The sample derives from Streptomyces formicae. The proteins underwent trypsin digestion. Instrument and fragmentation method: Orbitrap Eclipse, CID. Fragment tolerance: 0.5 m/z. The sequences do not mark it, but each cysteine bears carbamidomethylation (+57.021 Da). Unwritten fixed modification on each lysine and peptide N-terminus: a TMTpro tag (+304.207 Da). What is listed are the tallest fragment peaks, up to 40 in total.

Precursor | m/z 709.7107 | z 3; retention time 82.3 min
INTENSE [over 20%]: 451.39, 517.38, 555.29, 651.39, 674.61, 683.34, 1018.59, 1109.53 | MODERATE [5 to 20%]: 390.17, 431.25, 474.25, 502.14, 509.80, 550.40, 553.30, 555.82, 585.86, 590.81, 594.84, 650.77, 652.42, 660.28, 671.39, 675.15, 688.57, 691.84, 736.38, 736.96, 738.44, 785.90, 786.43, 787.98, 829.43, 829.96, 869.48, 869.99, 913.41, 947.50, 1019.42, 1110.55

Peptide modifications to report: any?
Yes, it is modified: oxidation on M11.

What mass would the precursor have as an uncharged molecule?
2126.110 Da, the result of (m/z minus 1.00728) times 3.

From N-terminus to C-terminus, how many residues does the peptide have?
Length: 16 residues.

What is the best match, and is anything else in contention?
LVPGFEAPVNM(ox)VYSQR - almost certain

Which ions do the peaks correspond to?
y3 390.17, b6^2+ 474.25, b7^2+ 509.80, b2 517.38, y4 553.30, y9^2+ 555.29, y10^2+ 590.81, b4 671.39, b11^2+ 738.44, b12^2+ 787.98, b13^2+ 869.48, y7 913.41, b6 947.50, b7 1018.59, b7 iso1 1019.42, y9 1109.53, y9 iso1 1110.55

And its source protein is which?
Glutamine synthetase (KY5_2186, A0A291Q6Z0), residues 322 to 337.

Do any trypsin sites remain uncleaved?
None were missed.